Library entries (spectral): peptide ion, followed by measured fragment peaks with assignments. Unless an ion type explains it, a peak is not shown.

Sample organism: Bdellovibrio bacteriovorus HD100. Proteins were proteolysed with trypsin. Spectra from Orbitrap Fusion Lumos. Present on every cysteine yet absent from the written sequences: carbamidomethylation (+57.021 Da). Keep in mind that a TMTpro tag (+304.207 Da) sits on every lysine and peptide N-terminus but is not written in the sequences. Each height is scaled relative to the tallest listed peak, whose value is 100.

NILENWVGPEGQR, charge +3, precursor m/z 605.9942
(159.091 40) "immonium W"
(175.118 10) "y1"
(293.652 7) "y5^2+"
(305.214 7) "cleaved tag"
(360.198 17) "y3"
(419.256 21) "b1"
(489.240 6) "y4"
(504.344 9) "a2"
(532.340 50) "b2"
(586.291 18) "y5"
(600.318 4) "precursor-NH3^3+"
(626.287 12) "y6-NH3"
(643.313 100) "y6"
(645.423 27) "b3"
(742.382 33) "y7"
(774.465 22) "b4"
(860.515 4) "a5"
(888.509 50) "b5"
(1042.502 5) "y9"
Conf.: high

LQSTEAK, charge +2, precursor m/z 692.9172
(305.214 40) "cleaved tag"
(390.303 38) "a1"
(418.298 100) "b1"
(451.319 60) "y1"
(475.264 3) "y6-H2O^2+"
(518.361 9) "a2"
(522.356 61) "y2"
(546.356 62) "b2"
(605.390 7) "a3"
(633.388 32) "b3"
(651.399 34) "y3"
(683.912 24) "precursor-H2O^2+"
(706.443 10) "a4"
(716.423 9) "b4-H2O"
(734.436 49) "b4"
(752.446 34) "y4"
(821.463 5) "y5-H2O"
(835.487 14) "a5"
(839.478 59) "y5"
(845.467 9) "b5-H2O"
(863.478 60) "b5"
(906.518 6) "a6"
(934.514 47) "b6"
(949.527 12) "y6-H2O"
(950.513 25) "y6-NH3"
(967.536 60) "y6"
Conf.: high

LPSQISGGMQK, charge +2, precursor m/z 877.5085
(305.214 26) "cleaved tag"
(313.151 9) "int. PSQ"
(390.304 38) "a1"
(418.298 100) "b1"
(426.234 6) "int. PSQI"
(451.319 29) "y1"
(579.381 10) "y2"
(602.381 5) "b3"
(710.419 7) "y3"
(730.443 11) "b4"
(767.442 8) "y4"
(824.462 18) "y5"
(843.529 7) "b5"
(868.507 4) "precursor-H2O^2+"
(868.998 7) "precursor-NH3^2+"
(911.491 35) "y6"
(930.566 6) "b6"
(1024.581 12) "y7"
(1152.650 6) "y8"
(1239.671 5) "y9"
(1303.705 4) "b10"
(1318.721 5) "y10-H2O"
(1319.688 4) "y10-NH3"
(1336.719 69) "y10"
Conf.: high

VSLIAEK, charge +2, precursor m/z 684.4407
(305.214 45) "cleaved tag"
(376.287 38) "a1"
(404.282 92) "b1"
(451.320 71) "y1"
(491.315 60) "b2"
(576.405 16) "a3"
(580.361 43) "y2"
(586.392 14) "b3-H2O"
(604.398 86) "b3"
(651.399 100) "y3"
(675.433 16) "precursor-H2O^2+"
(717.482 86) "b4"
(764.485 41) "y4"
(788.519 51) "b5"
(877.568 21) "y5"
(917.560 45) "b6"
(964.599 70) "y6"
Conf.: high

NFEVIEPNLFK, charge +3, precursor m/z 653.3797
(120.080 18) "immonium F"
(212.102 33) "int. PN"
(243.133 3) "int. IE"
(305.214 7) "cleaved tag"
(325.186 16) "int. PNL"
(419.256 15) "b1"
(451.319 88) "y1"
(461.787 8) "y5^2+"
(538.331 3) "a2"
(566.324 20) "b2"
(598.387 74) "y2"
(667.374 7) "a3"
(695.367 85) "b3"
(711.470 23) "y3"
(766.441 12) "a4"
(794.435 100) "b4"
(808.489 3) "y4-NH3"
(825.514 14) "y4"
(879.522 3) "a5"
(905.541 3) "y5-NH3"
(907.519 28) "b5"
(922.565 28) "y5"
(1008.568 4) "a6"
(1033.597 3) "y6-H2O"
(1036.560 34) "b6"
Conf.: high